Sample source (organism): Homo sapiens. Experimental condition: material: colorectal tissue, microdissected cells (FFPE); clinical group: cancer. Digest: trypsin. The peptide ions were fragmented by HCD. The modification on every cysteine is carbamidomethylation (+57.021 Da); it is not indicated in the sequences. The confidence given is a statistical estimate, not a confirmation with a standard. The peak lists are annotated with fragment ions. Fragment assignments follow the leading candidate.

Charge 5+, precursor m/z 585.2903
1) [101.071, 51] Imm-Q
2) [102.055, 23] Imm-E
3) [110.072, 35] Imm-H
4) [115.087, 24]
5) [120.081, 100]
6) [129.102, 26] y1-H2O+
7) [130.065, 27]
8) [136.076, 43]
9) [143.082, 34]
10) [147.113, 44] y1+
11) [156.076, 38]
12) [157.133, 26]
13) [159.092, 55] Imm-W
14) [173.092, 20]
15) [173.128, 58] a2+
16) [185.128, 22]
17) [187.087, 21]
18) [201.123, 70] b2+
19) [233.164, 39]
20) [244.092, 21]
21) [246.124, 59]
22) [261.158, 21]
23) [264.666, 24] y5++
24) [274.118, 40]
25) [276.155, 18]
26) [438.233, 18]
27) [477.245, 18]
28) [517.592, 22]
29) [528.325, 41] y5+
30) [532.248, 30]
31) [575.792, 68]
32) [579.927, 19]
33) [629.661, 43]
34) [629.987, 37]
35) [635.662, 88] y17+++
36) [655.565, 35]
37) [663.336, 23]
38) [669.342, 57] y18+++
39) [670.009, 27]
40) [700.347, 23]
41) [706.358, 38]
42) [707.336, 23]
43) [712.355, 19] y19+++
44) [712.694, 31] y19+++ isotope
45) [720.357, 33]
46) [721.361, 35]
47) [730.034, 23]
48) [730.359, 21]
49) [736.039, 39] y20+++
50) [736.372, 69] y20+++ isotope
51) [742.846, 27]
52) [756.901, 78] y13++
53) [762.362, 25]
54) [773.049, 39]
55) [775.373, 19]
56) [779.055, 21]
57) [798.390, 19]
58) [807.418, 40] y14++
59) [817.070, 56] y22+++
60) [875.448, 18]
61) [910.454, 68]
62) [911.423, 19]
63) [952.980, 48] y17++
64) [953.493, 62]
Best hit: LSSWDQAETPGHTPSLRWDETPGRAK (confidence 90%)
Modifications: none | Formula: C127H192N38O42 | Error: +3.2 ppm | Bonds covered: 10 of 25 | Source protein: Splicing factor 3B subunit 1 (SF3B1, O75533) | Residues whose order the peaks leave open: L1-S2, S3-W4, D5-Q6, P10-H12, P14-T21, P22-A25